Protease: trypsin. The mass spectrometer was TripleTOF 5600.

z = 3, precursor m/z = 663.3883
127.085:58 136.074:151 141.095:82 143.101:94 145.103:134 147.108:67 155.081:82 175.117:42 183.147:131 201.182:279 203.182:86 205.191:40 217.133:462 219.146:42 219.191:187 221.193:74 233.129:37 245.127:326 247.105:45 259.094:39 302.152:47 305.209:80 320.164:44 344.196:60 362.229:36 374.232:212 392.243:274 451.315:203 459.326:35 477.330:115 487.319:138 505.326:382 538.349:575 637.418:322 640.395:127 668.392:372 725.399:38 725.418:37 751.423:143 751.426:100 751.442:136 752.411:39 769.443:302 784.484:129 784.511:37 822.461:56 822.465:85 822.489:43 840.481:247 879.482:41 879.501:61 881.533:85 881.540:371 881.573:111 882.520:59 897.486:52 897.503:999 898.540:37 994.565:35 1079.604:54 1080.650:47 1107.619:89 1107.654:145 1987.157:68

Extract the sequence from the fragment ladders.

For precursor m/z 663.3883 and charge 3+: neutral mass 1987.143 Da.

y series, read from the C-terminus, starting from water plus a proton (19.018):
y1 451.315: +432.297 = K(+304.21)
y2 538.349: +87.034 = S
y3 637.418: +99.069 = V
y4 784.484: +147.066 = F
y5 881.540: +97.056 = P
From the last y ion to the whole peptide (MH+): 1106.61 = residues not identified by this step

The b series goes from the N-terminus, and its starting value is a proton (1.007):
b1 392.243: +391.236 = S with the terminal +304.21
b2 505.326: +113.083 = L/I
b3 668.392: +163.066 = Y
b4 769.443: +101.051 = T
b5 840.481: +71.038 = A
b6 897.503: +57.022 = G
b7 994.565: +97.062 = P

Joining the ladders at b 994.565 and y 881.540: 113.05 = L/I

The matched peptide reads [+304.2054]-SLYTAGPLPFVSK[+304.2054] and has a calculated mass of 1987.160 Da. Note that the steps do not separate L from I.

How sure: confident, 99%
Fragment matches:
mz,ion
127.085,int. GP-CO
136.074,Y immonium
155.081,int. GP
217.133,int. PF-CO
245.127,int. PF
344.196,int. PFV
392.243,b_1
451.315,y_1
477.330,a_2
487.319,b_2-H2O
505.326,b_2
538.349,y_2
637.418,y_3
640.395,a_3
668.392,b_3
751.426,b_4-H2O
769.443,b_4
784.484,y_4
822.465,b_5-H2O
840.481,b_5
879.482,b_6-H2O
881.540,y_5
897.503,b_6
994.565,b_7
1107.619,b_8